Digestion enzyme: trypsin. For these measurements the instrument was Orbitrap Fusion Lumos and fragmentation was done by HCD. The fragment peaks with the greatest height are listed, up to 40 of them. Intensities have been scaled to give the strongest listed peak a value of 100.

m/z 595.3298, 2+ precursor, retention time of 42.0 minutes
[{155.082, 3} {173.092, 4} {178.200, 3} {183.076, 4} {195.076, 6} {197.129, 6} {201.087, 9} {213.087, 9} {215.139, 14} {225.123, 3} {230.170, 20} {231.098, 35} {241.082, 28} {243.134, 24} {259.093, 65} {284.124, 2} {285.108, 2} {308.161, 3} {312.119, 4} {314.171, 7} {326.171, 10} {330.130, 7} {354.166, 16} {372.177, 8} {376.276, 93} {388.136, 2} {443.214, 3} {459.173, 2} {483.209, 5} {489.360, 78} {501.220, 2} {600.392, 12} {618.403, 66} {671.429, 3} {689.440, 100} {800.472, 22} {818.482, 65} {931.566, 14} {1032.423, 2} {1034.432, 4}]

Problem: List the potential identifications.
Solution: EEIEAEIK[+229.1629]
Match confidence: very strong, 99%

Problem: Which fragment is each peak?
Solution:
  173.092 int. EA-CO
  183.076 int. EA-H2O
  201.087 int. EA
  215.139 int. EI-CO
  225.123 int. EI-H2O
  230.170 whole tag
  231.098 a2+
  241.082 b2-H2O+
  243.134 int. EI
  259.093 b2+
  312.119 int. EAE-H2O
  314.171 int. IEA
  330.130 int. EAE
  354.166 b3-H2O+
  372.177 b3+
  376.276 y1+
  443.214 int. EIEA
  483.209 b4-H2O+
  489.360 y2+
  501.220 b4+
  600.392 y3-H2O+
  618.403 y3+
  671.429 y4-H2O+
  689.440 y4+
  800.472 y5-H2O+
  818.482 y5+
  931.566 y6+

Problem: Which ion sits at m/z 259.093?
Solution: mz=259.093; ion=b2+; description=the first 2 residues (EE), charge 1+

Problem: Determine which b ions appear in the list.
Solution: b2, b3 and b4.

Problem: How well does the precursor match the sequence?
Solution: The calculated m/z is 595.3293, so the error is +0.8 ppm.